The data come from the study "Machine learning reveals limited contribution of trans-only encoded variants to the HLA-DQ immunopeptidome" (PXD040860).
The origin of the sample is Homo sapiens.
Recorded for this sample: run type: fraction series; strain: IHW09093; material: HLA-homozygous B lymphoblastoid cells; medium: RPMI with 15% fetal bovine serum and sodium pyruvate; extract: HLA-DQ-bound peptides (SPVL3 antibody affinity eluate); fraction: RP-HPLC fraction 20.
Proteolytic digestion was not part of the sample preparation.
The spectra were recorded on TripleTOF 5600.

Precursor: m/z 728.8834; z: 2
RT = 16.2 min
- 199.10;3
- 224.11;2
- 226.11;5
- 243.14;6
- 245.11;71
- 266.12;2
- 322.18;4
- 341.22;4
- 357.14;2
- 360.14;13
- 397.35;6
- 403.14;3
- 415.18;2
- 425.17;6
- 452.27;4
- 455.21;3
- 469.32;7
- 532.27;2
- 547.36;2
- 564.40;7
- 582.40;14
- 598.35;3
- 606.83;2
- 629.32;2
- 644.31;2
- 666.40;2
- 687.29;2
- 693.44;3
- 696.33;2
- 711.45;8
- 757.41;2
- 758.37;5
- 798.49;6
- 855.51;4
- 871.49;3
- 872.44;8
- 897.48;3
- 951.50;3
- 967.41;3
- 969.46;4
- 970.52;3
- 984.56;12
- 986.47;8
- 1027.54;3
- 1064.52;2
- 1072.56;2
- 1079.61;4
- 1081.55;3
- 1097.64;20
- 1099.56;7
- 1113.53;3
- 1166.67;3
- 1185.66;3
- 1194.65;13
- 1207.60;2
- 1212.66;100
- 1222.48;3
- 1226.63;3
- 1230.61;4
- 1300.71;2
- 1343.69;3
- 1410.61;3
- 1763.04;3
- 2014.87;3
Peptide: ILNKIESGELDPE, confident
Mods: none; Molecular formula: C63H105N15O24; Calculated mass: 1455.7457 Da; Error: +4.5 ppm; Share of listed intensity explained: 71%; Cleavages seen: 11 of 12; Species: Homo sapiens; Neutral mass: 1455.752 Da
Interpreted peaks: 245.11 y2; 360.14 y3; 1230.61 y11; 1343.69 y12; 341.22 b3; 469.32 b4; 582.40 b5; 711.45 b6; 798.49 b7; 855.51 b8; 984.56 b9; 1097.64 b10; 1212.66 b11; 606.83 b11++; 455.21 y4-H2O; 1099.56 y10-NH3; 452.27 b4-NH3; 564.40 b5-H2O; 693.44 b6-H2O; 1079.61 b10-H2O; 1194.65 b11-H2O; 243.14 internal IE; 415.18 internal GELD